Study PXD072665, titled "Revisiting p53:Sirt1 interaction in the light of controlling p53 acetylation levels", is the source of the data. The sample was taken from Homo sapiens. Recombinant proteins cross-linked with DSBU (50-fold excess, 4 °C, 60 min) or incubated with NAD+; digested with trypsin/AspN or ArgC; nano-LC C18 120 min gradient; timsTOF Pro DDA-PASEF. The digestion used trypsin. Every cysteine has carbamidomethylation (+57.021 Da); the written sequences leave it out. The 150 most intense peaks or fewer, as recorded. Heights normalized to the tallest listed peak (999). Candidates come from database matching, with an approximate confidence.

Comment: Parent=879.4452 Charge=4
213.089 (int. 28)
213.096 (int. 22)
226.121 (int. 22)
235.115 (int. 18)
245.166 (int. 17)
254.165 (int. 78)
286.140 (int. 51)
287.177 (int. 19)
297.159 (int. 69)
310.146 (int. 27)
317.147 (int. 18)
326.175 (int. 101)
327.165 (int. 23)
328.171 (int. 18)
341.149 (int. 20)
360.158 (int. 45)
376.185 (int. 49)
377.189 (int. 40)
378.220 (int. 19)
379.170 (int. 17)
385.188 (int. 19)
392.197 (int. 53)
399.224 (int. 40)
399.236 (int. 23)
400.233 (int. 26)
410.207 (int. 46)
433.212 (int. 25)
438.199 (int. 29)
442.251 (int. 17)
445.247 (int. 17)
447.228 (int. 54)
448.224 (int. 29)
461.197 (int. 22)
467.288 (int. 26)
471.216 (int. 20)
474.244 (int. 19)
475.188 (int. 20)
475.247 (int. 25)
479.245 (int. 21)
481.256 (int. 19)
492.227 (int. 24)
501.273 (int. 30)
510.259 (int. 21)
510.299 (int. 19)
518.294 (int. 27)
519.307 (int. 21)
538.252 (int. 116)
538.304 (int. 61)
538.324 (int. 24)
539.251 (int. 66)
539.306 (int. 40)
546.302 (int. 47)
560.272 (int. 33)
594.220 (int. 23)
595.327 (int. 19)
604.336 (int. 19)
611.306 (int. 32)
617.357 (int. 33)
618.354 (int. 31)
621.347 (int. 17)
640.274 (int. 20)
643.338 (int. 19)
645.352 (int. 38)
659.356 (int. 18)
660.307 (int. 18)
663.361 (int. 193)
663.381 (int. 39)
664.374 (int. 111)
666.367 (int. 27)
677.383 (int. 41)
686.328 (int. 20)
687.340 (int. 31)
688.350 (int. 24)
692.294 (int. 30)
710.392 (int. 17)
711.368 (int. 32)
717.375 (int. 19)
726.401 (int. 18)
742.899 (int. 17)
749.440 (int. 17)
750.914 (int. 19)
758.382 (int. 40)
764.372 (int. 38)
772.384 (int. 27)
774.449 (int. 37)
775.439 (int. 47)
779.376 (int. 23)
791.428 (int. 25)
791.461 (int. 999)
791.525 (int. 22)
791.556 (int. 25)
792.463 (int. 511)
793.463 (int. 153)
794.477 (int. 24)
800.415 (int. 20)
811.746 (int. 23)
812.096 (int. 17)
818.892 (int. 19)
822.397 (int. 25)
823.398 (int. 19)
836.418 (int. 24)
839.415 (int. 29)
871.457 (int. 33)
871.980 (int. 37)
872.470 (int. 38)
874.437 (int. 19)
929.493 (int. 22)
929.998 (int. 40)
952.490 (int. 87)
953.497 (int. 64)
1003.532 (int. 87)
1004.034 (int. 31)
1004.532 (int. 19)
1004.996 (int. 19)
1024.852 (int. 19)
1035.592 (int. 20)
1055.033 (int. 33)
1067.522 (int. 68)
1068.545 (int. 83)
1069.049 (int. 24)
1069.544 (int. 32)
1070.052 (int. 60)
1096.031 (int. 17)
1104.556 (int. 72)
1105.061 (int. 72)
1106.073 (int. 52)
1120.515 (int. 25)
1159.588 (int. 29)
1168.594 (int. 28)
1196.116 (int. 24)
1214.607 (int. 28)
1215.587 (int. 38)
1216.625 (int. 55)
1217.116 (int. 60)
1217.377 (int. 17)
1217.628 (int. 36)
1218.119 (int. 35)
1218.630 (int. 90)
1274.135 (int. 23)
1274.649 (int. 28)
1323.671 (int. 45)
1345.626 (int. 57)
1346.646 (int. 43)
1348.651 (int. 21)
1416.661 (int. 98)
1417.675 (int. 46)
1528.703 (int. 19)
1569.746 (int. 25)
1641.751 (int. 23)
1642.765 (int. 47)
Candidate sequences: {"LAVDFPDLPDPQAMFDIEYFRKDPRPFFK": 0.90}
Chemical formula: C167H240N38O44S
Monoisotopic mass: 3513.7431 Da
Mass error: +2.4 ppm
Matched intensity: 45%
Bonds covered: 12 of 28
Source protein: NAD-dependent protein deacetylase sirtuin-1 (SIRT1, Q96EB6)
Residues the ladder does not order: L1-D4, P6-D7, P11-A13, M14-F15, I17-E18, Y19-D23, P24-R25, P26-K29
Matched peaks: 286.14 AVD internal, 297.16 PQA internal, 326.18 PDL internal, 341.15 DPQ internal, 360.16 DFP internal, 392.20 PFF internal, 399.22 b4, 400.23 RKD internal, 433.21 AVDF internal, 438.20 PDPQ internal, 475.19 DFPD internal, 538.25 PDLPD internal, 538.30 y4, 539.25 PDLPD internal isotope, 539.31 y4 isotope, 546.30 b5, 645.35 PRPFF internal, 677.38 y5-NH3, 750.91 y11^2, 758.38 b7, 791.46 y6, 792.46 y6 isotope, 793.46 y6 2nd isotope, 871.46 b8, 871.98 y13^2, 929.49 y14^2, 930.00 y14^2 isotope, 1068.55 y16^2, 1069.05 y16^2 isotope, 1069.54 y16^2 2nd isotope, 1070.05 y16^2 3rd isotope, 1159.59 y18-NH3^2, 1216.63 y19^2, 1217.12 y19^2 isotope, 1274.14 y20^2